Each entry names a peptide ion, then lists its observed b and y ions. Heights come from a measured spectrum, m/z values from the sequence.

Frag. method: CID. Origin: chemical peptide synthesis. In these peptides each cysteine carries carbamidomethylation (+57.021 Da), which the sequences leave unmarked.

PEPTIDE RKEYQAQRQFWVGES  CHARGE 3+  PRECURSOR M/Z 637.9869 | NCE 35
mz 1207.585, h 1, annotation y(10)
mz 1188.623, h 1, annotation b(9)
mz 1136.548, h 1, annotation y(9)
mz 1008.490, h 1, annotation y(8)
mz 904.464, h 24, annotation b(7)
mz 903.955, h 24, annotation b(14)^2+
mz 878.426, h 1, annotation y(14)^2+
mz 852.389, h 1, annotation y(7)
mz 839.434, h 35, annotation b(13)^2+
mz 810.923, h 100, annotation b(12)^2+
mz 776.405, h 1, annotation b(6)
mz 761.389, h 58, annotation b(11)^2+
mz 724.330, h 1, annotation y(6)
mz 705.368, h 1, annotation b(5)
mz 668.349, h 20, annotation b(10)^2+
mz 668.326, h 20, annotation y(11)^2+
mz 577.309, h 4, annotation b(4)
mz 577.262, h 4, annotation y(5)
mz 530.786, h 2, annotation b(8)^2+
mz 504.749, h 1, annotation y(8)^2+
mz 414.246, h 1, annotation b(3)
mz 391.182, h 4, annotation y(4)
mz 388.706, h 1, annotation b(6)^2+
mz 353.188, h 1, annotation b(5)^2+
mz 292.114, h 2, annotation y(3)
mz 289.158, h 1, annotation b(4)^2+
mz 285.203, h 1, annotation b(2)
mz 235.092, h 1, annotation y(2)

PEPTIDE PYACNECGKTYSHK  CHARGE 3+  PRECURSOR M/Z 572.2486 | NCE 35
mz 1344.535, h 1, annotation b(11)
mz 1223.547, h 1, annotation y(10)
mz 1181.471, h 1, annotation b(10)
mz 1109.504, h 1, annotation y(9)
mz 1080.424, h 1, annotation b(9)
mz 980.462, h 1, annotation y(8)
mz 952.329, h 1, annotation b(8)
mz 895.307, h 1, annotation b(7)
mz 820.431, h 3, annotation y(7)
mz 809.343, h 44, annotation y(13)^2+
mz 784.816, h 25, annotation b(13)^2+
mz 763.410, h 1, annotation y(6)
mz 735.277, h 5, annotation b(6)
mz 727.811, h 100, annotation y(12)^2+
mz 692.293, h 15, annotation y(11)^2+
mz 635.315, h 6, annotation y(5)
mz 612.277, h 4, annotation y(10)^2+
mz 606.234, h 1, annotation b(5)
mz 591.239, h 1, annotation b(10)^2+
mz 555.256, h 2, annotation y(9)^2+
mz 540.716, h 2, annotation b(9)^2+
mz 534.267, h 3, annotation y(4)
mz 492.191, h 4, annotation b(4)
mz 490.735, h 6, annotation y(8)^2+
mz 382.208, h 1, annotation y(6)^2+
mz 371.204, h 2, annotation y(3)
mz 332.160, h 5, annotation b(3)
mz 318.161, h 1, annotation y(5)^2+
mz 284.172, h 1, annotation y(2)
mz 261.123, h 12, annotation b(2)
mz 186.106, h 1, annotation y(3)^2+

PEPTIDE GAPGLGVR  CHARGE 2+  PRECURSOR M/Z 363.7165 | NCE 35
mz 669.404, h 1, annotation y(7)
mz 598.367, h 4, annotation y(6)
mz 552.314, h 1, annotation b(7)
mz 501.314, h 1, annotation y(5)
mz 453.246, h 1, annotation b(6)
mz 444.293, h 1, annotation y(4)
mz 396.224, h 4, annotation b(5)
mz 335.206, h 1, annotation y(7)^2+
mz 331.209, h 5, annotation y(3)
mz 299.687, h 100, annotation y(6)^2+
mz 283.140, h 1, annotation b(4)
mz 274.187, h 1, annotation y(2)
mz 251.161, h 1, annotation y(5)^2+
mz 226.119, h 1, annotation b(3)
mz 175.119, h 1, annotation y(1)
mz 129.066, h 1, annotation b(2)

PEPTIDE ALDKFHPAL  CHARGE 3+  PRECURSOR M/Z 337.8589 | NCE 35
mz 827.441, h 1, annotation y(7)
mz 712.414, h 1, annotation y(6)
mz 712.378, h 1, annotation b(6)
mz 584.319, h 1, annotation y(5)
mz 575.319, h 1, annotation b(5)
mz 470.766, h 27, annotation y(8)^2+
mz 440.737, h 100, annotation b(8)^2+
mz 437.251, h 1, annotation y(4)
mz 414.224, h 79, annotation y(7)^2+
mz 405.219, h 8, annotation b(7)^2+
mz 356.711, h 11, annotation y(6)^2+
mz 356.692, h 11, annotation b(6)^2+
mz 300.192, h 9, annotation y(3)
mz 300.155, h 9, annotation b(3)
mz 292.663, h 1, annotation y(5)^2+
mz 288.163, h 1, annotation b(5)^2+
mz 219.129, h 1, annotation y(4)^2+
mz 214.629, h 1, annotation b(4)^2+
mz 203.139, h 1, annotation y(2)
mz 185.128, h 10, annotation b(2)
mz 132.102, h 6, annotation y(1)

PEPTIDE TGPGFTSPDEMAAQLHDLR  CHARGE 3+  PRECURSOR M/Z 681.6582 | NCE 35
mz 1503.678, h 1, annotation b(15)
mz 1390.594, h 1, annotation b(14)
mz 1191.499, h 2, annotation b(12)
mz 1183.589, h 1, annotation y(10)
mz 1120.462, h 1, annotation b(11)
mz 1054.546, h 1, annotation y(9)
mz 989.421, h 1, annotation b(10)
mz 971.460, h 2, annotation y(18)^2+
mz 942.949, h 11, annotation y(17)^2+
mz 934.928, h 2, annotation b(18)^2+
mz 923.506, h 3, annotation y(8)
mz 894.423, h 21, annotation y(16)^2+
mz 878.386, h 25, annotation b(17)^2+
mz 865.912, h 36, annotation y(15)^2+
mz 860.378, h 2, annotation b(9)
mz 852.469, h 2, annotation y(7)
mz 792.378, h 100, annotation y(14)^2+
mz 781.432, h 4, annotation y(6)
mz 741.854, h 53, annotation y(13)^2+
mz 698.338, h 26, annotation y(12)^2+
mz 653.373, h 21, annotation y(5)
mz 648.299, h 21, annotation b(7)
mz 592.298, h 8, annotation y(10)^2+
mz 561.267, h 6, annotation b(6)
mz 540.289, h 8, annotation y(4)
mz 527.777, h 1, annotation y(9)^2+
mz 460.219, h 14, annotation b(5)
mz 426.738, h 3, annotation y(7)^2+
mz 403.230, h 3, annotation y(3)
mz 391.219, h 1, annotation y(6)^2+
mz 327.190, h 1, annotation y(5)^2+
mz 313.151, h 3, annotation b(4)
mz 288.203, h 18, annotation y(2)
mz 270.648, h 1, annotation y(4)^2+
mz 256.129, h 1, annotation b(3)

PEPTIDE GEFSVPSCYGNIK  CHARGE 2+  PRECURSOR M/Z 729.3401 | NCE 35
mz 1311.567, h 1, annotation b(12)
mz 1271.609, h 1, annotation y(11)
mz 1198.483, h 1, annotation b(11)
mz 1124.541, h 2, annotation y(10)
mz 1084.440, h 1, annotation b(10)
mz 1037.508, h 3, annotation y(9)
mz 1027.419, h 1, annotation b(9)
mz 938.440, h 100, annotation y(8)
mz 864.356, h 1, annotation b(8)
mz 841.387, h 1, annotation y(7)
mz 754.355, h 1, annotation y(6)
mz 704.325, h 1, annotation b(7)
mz 700.829, h 1, annotation y(12)^2+
mz 636.308, h 5, annotation y(11)^2+
mz 617.293, h 1, annotation b(6)
mz 594.325, h 1, annotation y(5)
mz 562.774, h 1, annotation y(10)^2+
mz 520.240, h 14, annotation b(5)
mz 519.258, h 1, annotation y(9)^2+
mz 469.724, h 1, annotation y(8)^2+
mz 431.261, h 1, annotation y(4)
mz 421.197, h 1, annotation y(7)^2+
mz 421.172, h 1, annotation b(4)
mz 374.240, h 1, annotation y(3)
mz 334.140, h 2, annotation b(3)
mz 260.197, h 1, annotation y(2)